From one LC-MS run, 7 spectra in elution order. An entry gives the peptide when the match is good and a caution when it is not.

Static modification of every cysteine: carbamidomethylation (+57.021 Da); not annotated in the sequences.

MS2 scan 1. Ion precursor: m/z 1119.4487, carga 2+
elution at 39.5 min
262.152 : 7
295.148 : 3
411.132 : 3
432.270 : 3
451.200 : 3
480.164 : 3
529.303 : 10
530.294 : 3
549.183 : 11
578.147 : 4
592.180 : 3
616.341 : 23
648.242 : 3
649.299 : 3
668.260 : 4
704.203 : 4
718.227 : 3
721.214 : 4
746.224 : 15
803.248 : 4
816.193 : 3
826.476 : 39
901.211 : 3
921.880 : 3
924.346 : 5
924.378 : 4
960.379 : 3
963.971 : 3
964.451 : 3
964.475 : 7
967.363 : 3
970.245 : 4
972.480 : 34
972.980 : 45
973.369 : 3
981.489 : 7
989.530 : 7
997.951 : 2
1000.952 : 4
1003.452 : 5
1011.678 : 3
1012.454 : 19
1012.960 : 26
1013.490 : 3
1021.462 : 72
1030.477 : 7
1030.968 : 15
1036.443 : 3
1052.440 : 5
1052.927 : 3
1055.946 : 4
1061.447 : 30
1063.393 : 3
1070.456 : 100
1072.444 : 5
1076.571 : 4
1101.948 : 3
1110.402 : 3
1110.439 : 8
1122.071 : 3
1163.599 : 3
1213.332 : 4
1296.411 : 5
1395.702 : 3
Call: S[Phospho]RSS[Phospho]S[Phospho]VGSSSSYPISPAVSR, probability 0.55; or S[Phospho]RS[Phospho]SS[Phospho]VGSSSSYPISPAVSR, probability 0.20; or SRS[Phospho]S[Phospho]S[Phospho]VGSSSSYPISPAVSR, probability 0.15; or S[Phospho]RS[Phospho]S[Phospho]SVGSSSSYPISPAVSR, probability 0.05
Peak labels for the first candidate:
262.152 : 7 "y2+"
295.148 : 3 "?"
411.132 : 3 "b3+"
432.270 : 3 "?"
451.200 : 3 "?"
480.164 : 3 "b4-H3PO4+"
529.303 : 10 "y5+"
530.294 : 3 "?"
549.183 : 11 "?"
578.147 : 4 "b4+"
592.180 : 3 "?"
616.341 : 23 "y6+"
648.242 : 3 "?"
649.299 : 3 "?"
668.260 : 4 "?"
704.203 : 4 "?"
718.227 : 3 "?"
721.214 : 4 "?"
746.224 : 15 "b6-H3PO4+"
803.248 : 4 "b7-H3PO4+"
816.193 : 3 "?"
826.476 : 39 "y8+"
901.211 : 3 "b7+"
921.880 : 3 "?"
924.346 : 5 "?"
924.378 : 4 "?"
960.379 : 3 "?"
963.971 : 3 "?"
964.451 : 3 "?"
964.475 : 7 "?"
967.363 : 3 "?"
970.245 : 4 "b8-H2O+"
972.480 : 34 "?"
972.980 : 45 "?"
973.369 : 3 "?"
981.489 : 7 "?"
989.530 : 7 "y9+"
997.951 : 2 "?"
1000.952 : 4 "?"
1003.452 : 5 "?"
1011.678 : 3 "?"
1012.454 : 19 "?"
1012.960 : 26 "?"
1013.490 : 3 "?"
1021.462 : 72 "?"
1030.477 : 7 "?"
1030.968 : 15 "?"
1036.443 : 3 "?"
1052.440 : 5 "?"
1052.927 : 3 "?"
1055.946 : 4 "?"
1061.447 : 30 "?"
1063.393 : 3 "?"
1070.456 : 100 "prec-H3PO4++"
1072.444 : 5 "?"
1076.571 : 4 "y10+"
1101.948 : 3 "?"
1110.402 : 3 "?"
1110.439 : 8 "prec-H2O++"
1122.071 : 3 "?"
1163.599 : 3 "y11+"
1213.332 : 4 "?"
1296.411 : 5 "?"
1395.702 : 3 "?"

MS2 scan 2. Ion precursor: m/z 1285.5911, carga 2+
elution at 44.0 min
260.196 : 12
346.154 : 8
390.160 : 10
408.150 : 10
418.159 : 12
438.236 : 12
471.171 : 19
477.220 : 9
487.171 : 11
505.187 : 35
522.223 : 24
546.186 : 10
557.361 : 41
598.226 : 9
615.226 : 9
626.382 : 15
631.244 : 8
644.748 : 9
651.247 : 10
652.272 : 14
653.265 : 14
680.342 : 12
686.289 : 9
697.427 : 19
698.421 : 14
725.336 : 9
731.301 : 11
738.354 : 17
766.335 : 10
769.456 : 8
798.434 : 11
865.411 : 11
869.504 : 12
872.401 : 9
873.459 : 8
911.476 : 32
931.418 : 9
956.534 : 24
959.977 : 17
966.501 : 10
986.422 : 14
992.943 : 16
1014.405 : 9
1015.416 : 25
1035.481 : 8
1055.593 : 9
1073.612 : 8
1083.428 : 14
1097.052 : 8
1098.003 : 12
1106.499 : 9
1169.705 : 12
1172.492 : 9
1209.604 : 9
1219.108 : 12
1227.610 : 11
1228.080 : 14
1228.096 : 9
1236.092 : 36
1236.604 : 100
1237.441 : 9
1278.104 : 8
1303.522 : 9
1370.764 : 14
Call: SSSSSSQPEHSAMLVSTAAS[Phospho]PSLIK isolated at M+1, probability 0.95
Peak labels:
260.196 : 12 "y2+"
346.154 : 8 "?"
390.160 : 10 "internal SSSQ"
408.150 : 10 "?"
418.159 : 12 "b5-H2O+"
438.236 : 12 "?"
471.171 : 19 "?"
477.220 : 9 "?"
487.171 : 11 "?"
505.187 : 35 "b6-H2O+"
522.223 : 24 "?"
546.186 : 10 "?"
557.361 : 41 "y5+"
598.226 : 9 "?"
615.226 : 9 "?"
626.382 : 15 "y6-H3PO4+"
631.244 : 8 "?"
644.748 : 9 "?"
651.247 : 10 "b7+"
652.272 : 14 "b13++"
653.265 : 14 "?"
680.342 : 12 "?"
686.289 : 9 "?"
697.427 : 19 "y7-H3PO4+"
698.421 : 14 "?"
725.336 : 9 "?"
731.301 : 11 "?"
738.354 : 17 "?"
766.335 : 10 "?"
769.456 : 8 "?"
798.434 : 11 "?"
865.411 : 11 "?"
869.504 : 12 "y9-H3PO4+"
872.401 : 9 "?"
873.459 : 8 "?"
911.476 : 32 "?"
931.418 : 9 "?"
956.534 : 24 "y10-H3PO4+"
959.977 : 17 "y18++"
966.501 : 10 "?"
986.422 : 14 "a10+"
992.943 : 16 "?"
1014.405 : 9 "b10+"
1015.416 : 25 "b10+ iso1"
1035.481 : 8 "?"
1055.593 : 9 "y11-H3PO4+"
1073.612 : 8 "?"
1083.428 : 14 "b11-H2O+"
1097.052 : 8 "?"
1098.003 : 12 "?"
1106.499 : 9 "b23-H3PO4++"
1169.705 : 12 "?"
1172.492 : 9 "b12+"
1209.604 : 9 "?"
1219.108 : 12 "?"
1227.610 : 11 "?"
1228.080 : 14 "?"
1228.096 : 9 "?"
1236.092 : 36 "prec-H3PO4++"
1236.604 : 100 "prec-H3PO4++ iso1"
1237.441 : 9 "?"
1278.104 : 8 "?"
1303.522 : 9 "b13+"
1370.764 : 14 "y14-H3PO4+"

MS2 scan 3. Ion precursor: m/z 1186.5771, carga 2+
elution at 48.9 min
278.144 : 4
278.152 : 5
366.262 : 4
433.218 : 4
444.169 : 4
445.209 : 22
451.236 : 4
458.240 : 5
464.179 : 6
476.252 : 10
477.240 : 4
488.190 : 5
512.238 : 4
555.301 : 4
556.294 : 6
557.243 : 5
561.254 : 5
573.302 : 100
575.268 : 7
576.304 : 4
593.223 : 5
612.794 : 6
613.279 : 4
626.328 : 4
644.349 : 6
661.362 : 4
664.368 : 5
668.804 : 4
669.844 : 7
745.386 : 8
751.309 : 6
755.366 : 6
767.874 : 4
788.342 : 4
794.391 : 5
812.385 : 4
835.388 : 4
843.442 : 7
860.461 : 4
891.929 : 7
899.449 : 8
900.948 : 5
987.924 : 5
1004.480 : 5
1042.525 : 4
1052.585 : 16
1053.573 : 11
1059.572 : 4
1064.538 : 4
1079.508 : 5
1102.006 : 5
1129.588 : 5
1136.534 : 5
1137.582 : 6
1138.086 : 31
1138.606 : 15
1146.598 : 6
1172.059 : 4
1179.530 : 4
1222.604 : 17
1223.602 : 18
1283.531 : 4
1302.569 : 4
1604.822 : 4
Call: SSDATLPDRPLS[Phospho]PPLTAPPTMK, probability 0.85; or S[Phospho]SDATLPDRPLSPPLTAPPTMK, probability 0.05
Peak labels for the first candidate:
278.144 : 4 "?"
278.152 : 5 "y2+"
366.262 : 4 "?"
433.218 : 4 "?"
444.169 : 4 "b5-H2O+"
445.209 : 22 "?"
451.236 : 4 "?"
458.240 : 5 "y4-H2O+"
464.179 : 6 "?"
476.252 : 10 "y4+"
477.240 : 4 "?"
488.190 : 5 "?"
512.238 : 4 "?"
555.301 : 4 "y5-H2O+"
556.294 : 6 "?"
557.243 : 5 "?"
561.254 : 5 "?"
573.302 : 100 "y5+"
575.268 : 7 "b6+"
576.304 : 4 "?"
593.223 : 5 "?"
612.794 : 6 "?"
613.279 : 4 "?"
626.328 : 4 "y6-H2O+"
644.349 : 6 "y6+"
661.362 : 4 "?"
664.368 : 5 "?"
668.804 : 4 "?"
669.844 : 7 "?"
745.386 : 8 "y7+"
751.309 : 6 "?"
755.366 : 6 "?"
767.874 : 4 "?"
788.342 : 4 "?"
794.391 : 5 "?"
812.385 : 4 "?"
835.388 : 4 "?"
843.442 : 7 "?"
860.461 : 4 "?"
891.929 : 7 "b17-NH3++"
899.449 : 8 "y16++"
900.948 : 5 "?"
987.924 : 5 "?"
1004.480 : 5 "?"
1042.525 : 4 "?"
1052.585 : 16 "y10+"
1053.573 : 11 "?"
1059.572 : 4 "?"
1064.538 : 4 "b21-H3PO4++"
1079.508 : 5 "?"
1102.006 : 5 "?"
1129.588 : 5 "?"
1136.534 : 5 "?"
1137.582 : 6 "prec-H3PO4++"
1138.086 : 31 "?"
1138.606 : 15 "?"
1146.598 : 6 "?"
1172.059 : 4 "?"
1179.530 : 4 "?"
1222.604 : 17 "b12-H3PO4+"
1223.602 : 18 "b12-H3PO4+ iso1"
1283.531 : 4 "?"
1302.569 : 4 "b12-H2O+"
1604.822 : 4 "?"

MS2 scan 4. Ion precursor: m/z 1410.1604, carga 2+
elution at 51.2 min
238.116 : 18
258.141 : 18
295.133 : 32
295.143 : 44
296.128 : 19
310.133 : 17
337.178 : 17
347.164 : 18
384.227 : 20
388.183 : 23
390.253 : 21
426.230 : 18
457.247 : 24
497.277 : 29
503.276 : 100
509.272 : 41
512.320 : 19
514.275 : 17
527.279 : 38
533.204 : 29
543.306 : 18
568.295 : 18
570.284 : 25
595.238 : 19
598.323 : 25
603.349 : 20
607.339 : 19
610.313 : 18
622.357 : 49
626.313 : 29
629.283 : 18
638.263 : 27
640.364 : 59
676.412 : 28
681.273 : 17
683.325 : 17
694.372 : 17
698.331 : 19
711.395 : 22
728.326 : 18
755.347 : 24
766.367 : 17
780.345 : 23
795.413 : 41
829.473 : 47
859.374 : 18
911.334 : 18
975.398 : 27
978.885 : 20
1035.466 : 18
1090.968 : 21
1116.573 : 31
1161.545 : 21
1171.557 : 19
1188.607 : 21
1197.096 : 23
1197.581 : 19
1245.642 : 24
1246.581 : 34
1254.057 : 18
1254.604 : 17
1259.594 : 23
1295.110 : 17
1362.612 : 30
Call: TINPTIAEGPSPTS[Phospho]EGASEANLVDLQK, probability 0.35; or TINPTIAEGPS[Phospho]PTSEGASEANLVDLQK, probability 0.15; or TINPTIAEGPSPTSEGAS[Phospho]EANLVDLQK, probability 0.10; or TINPTIAEGPSPT[Phospho]SEGASEANLVDLQK, probability 0.05
Peak labels for the first candidate:
238.116 : 18 "?"
258.141 : 18 "y2-NH3+"
295.133 : 32 "?"
295.143 : 44 "?"
296.128 : 19 "?"
310.133 : 17 "?"
337.178 : 17 "?"
347.164 : 18 "?"
384.227 : 20 "?"
388.183 : 23 "?"
390.253 : 21 "?"
426.230 : 18 "b4+"
457.247 : 24 "?"
497.277 : 29 "?"
503.276 : 100 "y4+"
509.272 : 41 "b5-H2O+"
512.320 : 19 "?"
514.275 : 17 "?"
527.279 : 38 "b5+"
533.204 : 29 "?"
543.306 : 18 "?"
568.295 : 18 "?"
570.284 : 25 "?"
595.238 : 19 "?"
598.323 : 25 "?"
603.349 : 20 "?"
607.339 : 19 "?"
610.313 : 18 "?"
622.357 : 49 "b6-H2O+"
626.313 : 29 "?"
629.283 : 18 "?"
638.263 : 27 "?"
640.364 : 59 "b6+"
676.412 : 28 "?"
681.273 : 17 "?"
683.325 : 17 "?"
694.372 : 17 "b7-NH3+"
698.331 : 19 "?"
711.395 : 22 "b7+"
728.326 : 18 "?"
755.347 : 24 "?"
766.367 : 17 "?"
780.345 : 23 "?"
795.413 : 41 "?"
829.473 : 47 "y7+"
859.374 : 18 "?"
911.334 : 18 "?"
975.398 : 27 "?"
978.885 : 20 "?"
1035.466 : 18 "?"
1090.968 : 21 "?"
1116.573 : 31 "y10+"
1161.545 : 21 "b12-NH3+"
1171.557 : 19 "?"
1188.607 : 21 "?"
1197.096 : 23 "y24-H3PO4++"
1197.581 : 19 "?"
1245.642 : 24 "?"
1246.581 : 34 "?"
1254.057 : 18 "?"
1254.604 : 17 "?"
1259.594 : 23 "?"
1295.110 : 17 "?"
1362.612 : 30 "?"

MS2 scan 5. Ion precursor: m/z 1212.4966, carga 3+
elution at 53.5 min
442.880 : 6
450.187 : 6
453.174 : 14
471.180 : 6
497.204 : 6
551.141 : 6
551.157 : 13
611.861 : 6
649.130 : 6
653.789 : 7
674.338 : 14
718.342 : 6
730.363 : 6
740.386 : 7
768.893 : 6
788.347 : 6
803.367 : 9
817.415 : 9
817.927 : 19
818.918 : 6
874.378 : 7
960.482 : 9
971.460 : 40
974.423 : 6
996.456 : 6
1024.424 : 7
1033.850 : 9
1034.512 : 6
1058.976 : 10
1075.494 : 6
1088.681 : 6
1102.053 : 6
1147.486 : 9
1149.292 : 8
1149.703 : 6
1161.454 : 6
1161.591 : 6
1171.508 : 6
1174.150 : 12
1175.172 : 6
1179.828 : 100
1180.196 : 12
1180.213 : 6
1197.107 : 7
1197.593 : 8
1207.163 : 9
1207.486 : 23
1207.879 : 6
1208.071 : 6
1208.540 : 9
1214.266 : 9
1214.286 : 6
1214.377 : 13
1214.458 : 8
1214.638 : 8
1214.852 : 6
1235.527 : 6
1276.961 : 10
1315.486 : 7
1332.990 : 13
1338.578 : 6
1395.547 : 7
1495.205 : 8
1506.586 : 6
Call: no peptide assigned

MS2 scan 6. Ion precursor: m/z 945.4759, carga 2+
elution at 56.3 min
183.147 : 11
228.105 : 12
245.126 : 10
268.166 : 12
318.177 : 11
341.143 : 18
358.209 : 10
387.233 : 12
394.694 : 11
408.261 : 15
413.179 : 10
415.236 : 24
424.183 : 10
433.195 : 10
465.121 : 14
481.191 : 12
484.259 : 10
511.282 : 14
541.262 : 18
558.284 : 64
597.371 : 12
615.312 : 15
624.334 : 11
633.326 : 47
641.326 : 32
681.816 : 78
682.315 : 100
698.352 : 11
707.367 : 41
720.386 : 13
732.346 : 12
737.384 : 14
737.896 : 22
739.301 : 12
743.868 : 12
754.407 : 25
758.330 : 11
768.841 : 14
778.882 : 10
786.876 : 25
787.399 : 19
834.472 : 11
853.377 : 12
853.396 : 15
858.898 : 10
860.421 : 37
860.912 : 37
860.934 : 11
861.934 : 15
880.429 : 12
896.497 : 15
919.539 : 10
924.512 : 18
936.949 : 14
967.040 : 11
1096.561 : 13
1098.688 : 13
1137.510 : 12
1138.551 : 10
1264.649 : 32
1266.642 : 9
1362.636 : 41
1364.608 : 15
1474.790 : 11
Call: GIFPLPAGDGLLT[Phospho]PDAQK, probability 0.99
Peak labels:
183.147 : 11 "?"
228.105 : 12 "?"
245.126 : 10 "internal FP"
268.166 : 12 "?"
318.177 : 11 "b3+"
341.143 : 18 "internal PAGD"
358.209 : 10 "internal IFP"
387.233 : 12 "?"
394.694 : 11 "?"
408.261 : 15 "?"
413.179 : 10 "?"
415.236 : 24 "b4+"
424.183 : 10 "?"
433.195 : 10 "?"
465.121 : 14 "?"
481.191 : 12 "?"
484.259 : 10 "?"
511.282 : 14 "?"
541.262 : 18 "y5-NH3+"
558.284 : 64 "y5+"
597.371 : 12 "?"
615.312 : 15 "?"
624.334 : 11 "?"
633.326 : 47 "?"
641.326 : 32 "y6-H3PO4+"
681.816 : 78 "y13++"
682.315 : 100 "y13++ iso1"
698.352 : 11 "?"
707.367 : 41 "?"
720.386 : 13 "?"
732.346 : 12 "?"
737.384 : 14 "?"
737.896 : 22 "y15-H3PO4++"
739.301 : 12 "y6+"
743.868 : 12 "?"
754.407 : 25 "y7-H3PO4+"
758.330 : 11 "?"
768.841 : 14 "?"
778.882 : 10 "?"
786.876 : 25 "y15++"
787.399 : 19 "?"
834.472 : 11 "?"
853.377 : 12 "?"
853.396 : 15 "?"
858.898 : 10 "?"
860.421 : 37 "y16++"
860.912 : 37 "?"
860.934 : 11 "?"
861.934 : 15 "?"
880.429 : 12 "?"
896.497 : 15 "prec-H3PO4++"
919.539 : 10 "?"
924.512 : 18 "y9-H3PO4+"
936.949 : 14 "prec-NH3++"
967.040 : 11 "?"
1096.561 : 13 "y11-H3PO4+"
1098.688 : 13 "?"
1137.510 : 12 "y10+"
1138.551 : 10 "?"
1264.649 : 32 "y13-H3PO4+"
1266.642 : 9 "?"
1362.636 : 41 "y13+"
1364.608 : 15 "?"
1474.790 : 11 "y15-H3PO4+"

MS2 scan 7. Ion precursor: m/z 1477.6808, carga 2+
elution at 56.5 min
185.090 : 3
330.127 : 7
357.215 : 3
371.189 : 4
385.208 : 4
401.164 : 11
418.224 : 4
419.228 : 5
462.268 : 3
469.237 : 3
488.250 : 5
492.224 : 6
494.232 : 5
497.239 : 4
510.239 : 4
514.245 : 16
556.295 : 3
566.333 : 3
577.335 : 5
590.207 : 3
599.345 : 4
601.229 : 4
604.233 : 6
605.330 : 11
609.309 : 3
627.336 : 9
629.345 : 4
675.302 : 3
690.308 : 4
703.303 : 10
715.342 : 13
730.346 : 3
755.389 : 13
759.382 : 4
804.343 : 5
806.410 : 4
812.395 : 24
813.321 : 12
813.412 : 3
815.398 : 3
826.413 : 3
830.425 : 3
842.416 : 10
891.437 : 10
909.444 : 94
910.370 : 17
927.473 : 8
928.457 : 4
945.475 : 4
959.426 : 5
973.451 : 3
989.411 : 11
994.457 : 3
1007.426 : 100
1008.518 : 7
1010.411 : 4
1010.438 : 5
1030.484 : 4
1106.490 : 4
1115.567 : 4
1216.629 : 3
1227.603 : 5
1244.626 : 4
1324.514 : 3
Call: EAEALLQSMGLTPES[Phospho]PIVPPPMS[Phospho]PSSK isolated at M+1, probability 0.75; or EAEALLQSMGLT[Phospho]PESPIVPPPMS[Phospho]PSSK isolated at M+1, probability 0.15; or EAEALLQSMGLTPES[Phospho]PIVPPPMSPSS[Phospho]K isolated at M+1, probability 0.05
Peak labels for the first candidate:
185.090 : 3 "internal PS"
330.127 : 7 "b3+"
357.215 : 3 "?"
371.189 : 4 "?"
385.208 : 4 "internal AEAL"
401.164 : 11 "b4+"
418.224 : 4 "y4+"
419.228 : 5 "?"
462.268 : 3 "?"
469.237 : 3 "?"
488.250 : 5 "?"
492.224 : 6 "?"
494.232 : 5 "?"
497.239 : 4 "?"
510.239 : 4 "?"
514.245 : 16 "b5+"
556.295 : 3 "?"
566.333 : 3 "?"
577.335 : 5 "?"
590.207 : 3 "?"
599.345 : 4 "?"
601.229 : 4 "?"
604.233 : 6 "internal PES[Phospho]PI"
605.330 : 11 "?"
609.309 : 3 "?"
627.336 : 9 "b6+"
629.345 : 4 "?"
675.302 : 3 "?"
690.308 : 4 "?"
703.303 : 10 "internal PES[Phospho]PIV"
715.342 : 13 "y7-H3PO4+"
730.346 : 3 "?"
755.389 : 13 "b7+"
759.382 : 4 "?"
804.343 : 5 "?"
806.410 : 4 "?"
812.395 : 24 "y8-H3PO4+"
813.321 : 12 "y7+"
813.412 : 3 "?"
815.398 : 3 "?"
826.413 : 3 "?"
830.425 : 3 "?"
842.416 : 10 "b8+"
891.437 : 10 "?"
909.444 : 94 "y9-H3PO4+"
910.370 : 17 "y8+"
927.473 : 8 "?"
928.457 : 4 "?"
945.475 : 4 "?"
959.426 : 5 "?"
973.451 : 3 "b9+"
989.411 : 11 "y9-H2O+"
994.457 : 3 "?"
1007.426 : 100 "y9+"
1008.518 : 7 "y10-H3PO4+"
1010.411 : 4 "?"
1010.438 : 5 "?"
1030.484 : 4 "b10+"
1106.490 : 4 "y10+"
1115.567 : 4 "?"
1216.629 : 3 "?"
1227.603 : 5 "b12-NH3+"
1244.626 : 4 "b12+"
1324.514 : 3 "?"

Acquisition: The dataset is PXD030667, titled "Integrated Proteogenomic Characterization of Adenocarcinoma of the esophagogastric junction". This sample is of Homo sapiens origin. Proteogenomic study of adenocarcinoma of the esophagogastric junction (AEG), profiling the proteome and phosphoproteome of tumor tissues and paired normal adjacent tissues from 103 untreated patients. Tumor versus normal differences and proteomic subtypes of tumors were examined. Cleavage enzyme: trypsin. The instrument was autoflex.